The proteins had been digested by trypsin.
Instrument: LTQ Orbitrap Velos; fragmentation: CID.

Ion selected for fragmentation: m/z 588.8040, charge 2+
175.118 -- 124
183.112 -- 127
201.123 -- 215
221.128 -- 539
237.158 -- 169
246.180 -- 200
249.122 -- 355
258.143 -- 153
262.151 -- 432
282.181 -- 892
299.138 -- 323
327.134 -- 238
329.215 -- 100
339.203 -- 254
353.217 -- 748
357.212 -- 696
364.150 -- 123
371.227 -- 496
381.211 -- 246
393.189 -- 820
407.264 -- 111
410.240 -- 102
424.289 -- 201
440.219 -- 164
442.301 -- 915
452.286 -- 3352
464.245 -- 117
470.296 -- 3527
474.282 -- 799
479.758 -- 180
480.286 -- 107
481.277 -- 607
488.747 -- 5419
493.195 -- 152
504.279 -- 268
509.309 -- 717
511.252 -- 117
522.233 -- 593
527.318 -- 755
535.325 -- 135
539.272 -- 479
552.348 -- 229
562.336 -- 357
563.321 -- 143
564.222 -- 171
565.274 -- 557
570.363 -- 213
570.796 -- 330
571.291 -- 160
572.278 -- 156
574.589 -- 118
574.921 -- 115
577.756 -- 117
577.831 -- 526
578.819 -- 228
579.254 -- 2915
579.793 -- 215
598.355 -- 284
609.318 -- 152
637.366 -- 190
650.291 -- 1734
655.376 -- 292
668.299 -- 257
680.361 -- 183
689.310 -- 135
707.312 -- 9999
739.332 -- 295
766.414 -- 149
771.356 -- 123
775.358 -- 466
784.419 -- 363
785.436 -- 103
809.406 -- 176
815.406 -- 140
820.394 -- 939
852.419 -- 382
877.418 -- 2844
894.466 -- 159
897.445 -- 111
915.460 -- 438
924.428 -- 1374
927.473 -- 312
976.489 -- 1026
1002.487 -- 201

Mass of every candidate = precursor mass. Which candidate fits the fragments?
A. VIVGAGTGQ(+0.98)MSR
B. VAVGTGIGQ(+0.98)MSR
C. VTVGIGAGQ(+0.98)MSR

Choice C (VTVGIGAGQ(+0.98)MSR). Matched b and y ions stand at 11 for A, 11 for B and 21 for C.

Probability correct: 99%
Annotation: y1 at 175.118, b2-H2O at 183.112, b2 at 201.123, TVG internal at 258.143, y2 at 262.151, b3-H2O at 282.181, a4 at 329.215, b4-H2O at 339.203, b4 at 357.212, TVGI internal at 371.227, y3 at 393.189, a5 at 442.301, b5-H2O at 452.286, b5 at 470.296, y10^2+ at 488.747, b6-H2O at 509.309, y4 at 522.233, b6 at 527.318, y11^2+ at 539.272, a7 at 570.363, y5 at 579.254, precursor-H2O^2+ at 579.793, b7 at 598.355, b8-H2O at 637.366, y6 at 650.291, b8 at 655.376, y7 at 707.312, b9-H2O at 766.414, b9 at 784.419, y8 at 820.394, y9 at 877.418, b10-H2O at 897.445, b10 at 915.460, y10 at 976.489, b11 at 1002.487